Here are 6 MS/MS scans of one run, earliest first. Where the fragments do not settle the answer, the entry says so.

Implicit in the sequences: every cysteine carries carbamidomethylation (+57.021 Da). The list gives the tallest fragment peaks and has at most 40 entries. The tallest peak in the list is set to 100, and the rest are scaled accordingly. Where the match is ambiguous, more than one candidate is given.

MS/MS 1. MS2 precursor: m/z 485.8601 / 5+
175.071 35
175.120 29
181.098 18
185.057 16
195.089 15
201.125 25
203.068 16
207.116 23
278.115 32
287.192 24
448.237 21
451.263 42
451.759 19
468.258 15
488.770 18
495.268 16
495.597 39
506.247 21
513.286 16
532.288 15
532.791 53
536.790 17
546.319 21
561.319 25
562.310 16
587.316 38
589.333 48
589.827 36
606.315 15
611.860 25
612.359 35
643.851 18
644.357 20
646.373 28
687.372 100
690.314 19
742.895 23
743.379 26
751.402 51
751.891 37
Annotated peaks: none
Best match: no confident match

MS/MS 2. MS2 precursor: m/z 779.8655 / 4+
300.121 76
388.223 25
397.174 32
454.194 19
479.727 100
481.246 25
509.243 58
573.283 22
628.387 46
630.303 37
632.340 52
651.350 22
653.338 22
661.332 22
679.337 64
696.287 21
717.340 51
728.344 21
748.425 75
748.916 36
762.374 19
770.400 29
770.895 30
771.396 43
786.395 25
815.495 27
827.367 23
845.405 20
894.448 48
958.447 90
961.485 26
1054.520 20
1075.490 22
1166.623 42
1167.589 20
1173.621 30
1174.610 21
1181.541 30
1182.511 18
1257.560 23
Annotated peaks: 573.28 [y5], 630.30 [y6 +G], 717.34 [y7 +S], 845.41 [y9 +GA], 958.45 [y10 +P(+15.99)], 479.73 [y10^2], 1257.56 [y13 +P(+15.99)GE], 827.37 [y17^2], 653.34 [y7-CH4SO], 894.45 [y10-CH4SO], 661.33 [b8-H2O], 300.12 [internal-P(+15.99)GE], 397.17 [internal-PP(+15.99)GE]
Best match: GLP(+15.99)GP(+15.99)PGAP(+15.99)GPQGFQGPP(+15.99)GEP(+15.99)GEP(+15.99)GASGPM(+15.99)GPR
Probability correct: 35%
Runners-up: none

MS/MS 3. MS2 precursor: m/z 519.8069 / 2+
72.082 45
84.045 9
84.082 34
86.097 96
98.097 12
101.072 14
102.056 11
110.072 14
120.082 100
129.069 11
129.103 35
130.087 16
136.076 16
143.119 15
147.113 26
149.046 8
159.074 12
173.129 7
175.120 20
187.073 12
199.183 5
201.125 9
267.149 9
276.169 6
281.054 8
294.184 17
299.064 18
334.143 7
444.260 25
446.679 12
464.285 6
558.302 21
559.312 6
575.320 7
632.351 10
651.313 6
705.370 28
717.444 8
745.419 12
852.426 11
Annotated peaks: 147.11 [y1 +K], 294.18 [y2 +F], 464.29 [y4 +GI], 575.32 [b5], 632.35 [b6 +G], 745.42 [b7 +I], 129.10 [y1-H2O], 130.09 [y1-NH3], 276.17 [y2-H2O], 558.30 [b5-NH3], 187.07 [internal-AD], 72.08 [imm V], 84.08 [imm K-NH3], 86.10 [imm L/I], 120.08 [imm F]
Best match: K(+14.02)FVADGIFK
Probability correct: 80%
Runners-up: KFVAD(+14.02)GIFK 5%
The site of the modification is ambiguous.
Source protein: Small ribosomal subunit protein uS3 (RPS3, P23396)

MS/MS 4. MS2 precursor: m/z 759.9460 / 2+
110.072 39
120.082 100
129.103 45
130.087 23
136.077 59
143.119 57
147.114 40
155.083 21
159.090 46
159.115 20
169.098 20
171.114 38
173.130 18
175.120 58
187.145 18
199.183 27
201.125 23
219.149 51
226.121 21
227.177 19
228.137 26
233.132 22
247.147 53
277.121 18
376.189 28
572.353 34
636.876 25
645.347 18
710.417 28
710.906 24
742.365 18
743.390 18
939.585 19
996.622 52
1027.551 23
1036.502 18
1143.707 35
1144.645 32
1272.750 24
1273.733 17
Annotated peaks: 175.12 [y1 +R], 939.59 [y8], 996.62 [y9 +G], 1143.71 [y10 +F], 572.35 [y10^2], 1272.75 [y11 +E], 636.88 [y11^2], 710.42 [y12^2 +F], 247.15 [b2 +VF], 376.19 [b3 +E], 219.15 [a2], 120.08 [imm F]
Best match: VFEFGGPEVLK(+28.03)LR
Probability correct: 80%
Runners-up: none

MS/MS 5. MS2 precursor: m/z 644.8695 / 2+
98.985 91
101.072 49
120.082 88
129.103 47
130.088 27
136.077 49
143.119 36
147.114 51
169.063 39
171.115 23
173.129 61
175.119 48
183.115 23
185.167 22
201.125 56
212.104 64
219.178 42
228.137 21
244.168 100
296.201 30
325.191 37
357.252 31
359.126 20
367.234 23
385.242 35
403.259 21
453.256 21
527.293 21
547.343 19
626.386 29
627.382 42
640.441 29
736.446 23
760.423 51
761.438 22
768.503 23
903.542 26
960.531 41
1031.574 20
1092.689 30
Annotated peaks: 175.12 [y1 +R], 903.54 [y7], 960.53 [y8 +G], 760.42 [b7], 183.12 [b2-NH3], 120.08 [imm F]
Best match: K(+14.02)GEGAFRTRPR
Probability correct: 25%
Runners-up: AVIGDASETALLK via the M+1 peak 15%; KGE(+14.02)GAFRTRPR 10%

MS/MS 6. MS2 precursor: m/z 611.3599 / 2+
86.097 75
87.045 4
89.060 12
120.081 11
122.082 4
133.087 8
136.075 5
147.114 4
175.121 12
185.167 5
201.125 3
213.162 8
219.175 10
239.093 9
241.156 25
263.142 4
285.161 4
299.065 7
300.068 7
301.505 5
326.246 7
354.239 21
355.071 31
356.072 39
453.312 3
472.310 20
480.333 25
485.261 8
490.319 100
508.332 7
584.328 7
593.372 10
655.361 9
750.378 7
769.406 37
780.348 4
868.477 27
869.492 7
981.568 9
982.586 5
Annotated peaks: 175.12 [y1 +R], 485.26 [y3 +YF], 584.33 [y4 +V], 655.36 [y5 +A], 769.41 [y6 +N], 868.48 [y7 +V], 981.57 [y8 +L], 241.16 [b2 +(+27.99)-LV], 354.24 [b3 +L], 453.31 [b4 +V], 213.16 [a2], 326.25 [a3], 263.14 [internal-VY], 285.16 [internal-VNA], 86.10 [imm L/I], 120.08 [imm F], 136.08 [imm Y]
Best match: (+27.99)-LVLVNAVYFR
Probability correct: 85%
Runners-up: none
Calculated monoisotopic mass: 1220.6917 Da
Backbone bonds with an ion: 7 of 9
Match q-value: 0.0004
Source protein: Serpin B6 (SERPINB6, P35237)

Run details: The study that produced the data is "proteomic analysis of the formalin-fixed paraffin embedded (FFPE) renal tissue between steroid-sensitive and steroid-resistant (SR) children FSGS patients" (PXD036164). The sample derives from Homo sapiens. Sample details: material: kidney biopsy, formalin-fixed paraffin-embedded; clinical group: focal segmental glomerulosclerosis (children). Protease used: trypsin. Mass spectrometer: Q Exactive HF. Fragmentation method: HCD.